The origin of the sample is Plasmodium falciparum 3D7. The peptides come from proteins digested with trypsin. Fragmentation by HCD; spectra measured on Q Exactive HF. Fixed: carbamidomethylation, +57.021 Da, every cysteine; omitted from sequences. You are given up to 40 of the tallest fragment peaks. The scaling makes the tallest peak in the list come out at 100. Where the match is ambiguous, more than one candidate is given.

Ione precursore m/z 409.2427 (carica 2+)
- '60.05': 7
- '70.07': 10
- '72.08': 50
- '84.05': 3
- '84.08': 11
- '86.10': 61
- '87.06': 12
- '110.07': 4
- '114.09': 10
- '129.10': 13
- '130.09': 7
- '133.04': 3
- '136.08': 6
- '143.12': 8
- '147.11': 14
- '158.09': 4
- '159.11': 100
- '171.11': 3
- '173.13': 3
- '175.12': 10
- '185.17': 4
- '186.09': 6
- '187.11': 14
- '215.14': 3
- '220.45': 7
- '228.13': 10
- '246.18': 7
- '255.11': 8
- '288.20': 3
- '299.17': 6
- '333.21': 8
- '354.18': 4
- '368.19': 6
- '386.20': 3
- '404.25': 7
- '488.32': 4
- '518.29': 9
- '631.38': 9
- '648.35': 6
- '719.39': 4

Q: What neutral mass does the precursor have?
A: That works out to 816.471 Da: (m/z − 1.00728) × 2.

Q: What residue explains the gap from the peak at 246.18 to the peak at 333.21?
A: The observed gap, 87.03, agrees with the residue mass of serine (S), 87.03.

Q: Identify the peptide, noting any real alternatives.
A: SVINASVK (confidence 99%)

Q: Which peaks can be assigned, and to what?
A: a1 at 60.05; V immonium at 72.08; K-NH3 immonium at 84.08; L/I immonium at 86.10; N immonium at 87.06; y1-H2O at 129.10; y1-NH3 at 130.09; y1 at 147.11; internal-NA-CO at 158.09; a2 at 159.11; internal-NA at 186.09; b2 at 187.11; internal-IN at 228.13; y2 at 246.18; internal-INA at 299.17; y3 at 333.21; y4 at 404.25; y5 at 518.29; y6 at 631.38

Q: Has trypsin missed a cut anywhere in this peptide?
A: Count: 0.

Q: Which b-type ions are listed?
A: b2.

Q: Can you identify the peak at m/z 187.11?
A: m/z 187.11 is identified as b2, representing the first 2 residues (SV), charge 1+.

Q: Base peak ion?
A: mz=159.11; ion=a2; description=the first 2 residues (SV), charge 1+, minus CO